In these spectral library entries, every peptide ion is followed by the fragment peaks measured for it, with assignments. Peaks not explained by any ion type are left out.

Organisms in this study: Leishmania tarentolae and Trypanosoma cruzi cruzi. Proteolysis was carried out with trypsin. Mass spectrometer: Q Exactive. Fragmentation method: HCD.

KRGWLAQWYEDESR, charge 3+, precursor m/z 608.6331
136.076 753 imm. Y
157.133 237 int LA-28
159.092 776 imm. W
175.119 342 y1
185.128 123 int LA
200.103 201 int AQ
262.151 477 y2
391.193 239 y3
506.221 314 y4
635.264 900 y5
641.395 179 b5
684.429 119 a6
712.428 450 b6
798.326 999 y6
840.488 405 b7
984.408 718 y7
1095.434 116 y8-17
Reliability: confident

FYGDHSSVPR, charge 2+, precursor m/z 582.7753
110.072 254 imm. H
112.087 38 imm. R-17
120.081 999 imm. F
136.076 854 imm. Y
158.093 21 y1-17
175.119 151 y1
221.092 17 int YG
225.098 47 int HS
253.093 48 int DH
255.145 161 y2-17
272.172 337 y2
283.144 980 a2
310.114 55 int GDH
311.139 180 b2
332.680 51 y6-18^2
336.119 43 int YGD
341.686 89 y6^2
368.161 38 b3
371.241 48 y3
397.146 28 int GDHS
399.197 29 y7^2
418.704 40 y8-18^2
427.710 132 y8^2
458.273 228 y4
473.178 36 int YGDH
483.188 36 b4
500.239 27 y9-18^2
509.240 166 y9^2
527.291 25 y5-18
545.304 565 y5
573.771 35 parent-18^2
592.253 75 a5
620.249 78 b5
682.363 462 y6
707.278 20 b6
794.318 20 b7
797.391 91 y7
836.395 40 y8-18
854.411 704 y8
875.365 45 b8-18
893.377 46 b8
1017.479 99 y9
Reliability: confident

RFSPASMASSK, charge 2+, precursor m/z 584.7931
84.081 631 imm. K-17
101.108 94 imm. K
104.053 671 imm. M
112.088 57 imm. R-17
129.102 946 y1-18
130.086 522 y1-17
147.113 884 y1
159.076 32 int AS
216.135 343 y2-18
217.117 34 y2-17
219.080 37 int SM
234.145 999 y2
287.147 30 b2-17
303.166 90 y3-18
321.177 624 y3
374.205 57 y4-18
391.209 87 b3
392.213 240 y4
523.254 97 y5
559.298 135 b5
575.791 176 parent-18^2
576.285 115 parent-17^2
610.287 82 y6
618.339 44 a6
628.319 215 b6-18
646.332 516 b6
749.382 170 a7
777.371 504 b7
820.418 309 a8
848.408 487 b8
907.441 218 a9
917.430 120 b9-18
918.417 82 b9-17
935.441 502 b9
994.479 244 a10
1004.463 67 b10-18
1022.472 281 b10
Reliability: confident

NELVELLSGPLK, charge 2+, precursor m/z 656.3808
102.055 239 imm. E
129.102 348 y1-18
130.086 70 y1-17
147.113 145 y1
155.081 79 int GP
183.149 83 int PL-28
211.144 74 int PL
213.160 64 int LV
216.098 463 a2
226.083 185 b2-18
227.067 71 b2-17
244.093 999 b2
329.181 76 a3
340.152 82 b3-17
342.200 89 int ELV
357.177 697 b3
357.248 170 y3
414.271 259 y4
501.303 396 y5
614.386 247 y6
727.470 180 y7
856.514 547 y8
955.586 645 y9
1068.666 336 y10
Reliability: confident

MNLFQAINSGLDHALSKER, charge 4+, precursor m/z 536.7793
174.087 113 int NS-28
175.119 502 y1
200.139 258 int NL-28
202.082 333 int NS
228.134 282 int NL
229.064 111 b2-17
246.091 999 b2
253.093 97 int DH
259.104 301 int NSG
276.134 264 int FQ
304.161 136 y2
347.172 164 int FQA
359.175 639 b3
375.202 123 int NLF
389.218 90 int LFQ
420.738 232 y7^2
432.256 157 y3
478.249 220 y8^2
506.243 258 b4
519.290 460 y4
563.305 317 y10^2
597.819 92 y11-18^2
606.820 474 y11^2
632.371 539 y5
634.298 302 b5
654.838 169 y12-18^2
655.330 313 y12-17^2
663.842 781 y12^2
677.341 99 a6
688.312 253 b6-17
703.410 751 y6
705.336 519 b6
720.389 104 y13^2
755.904 103 y14^2
756.399 116 y14^2 M+1
840.471 532 y7
955.495 406 y8
1125.608 126 y10
Reliability: confident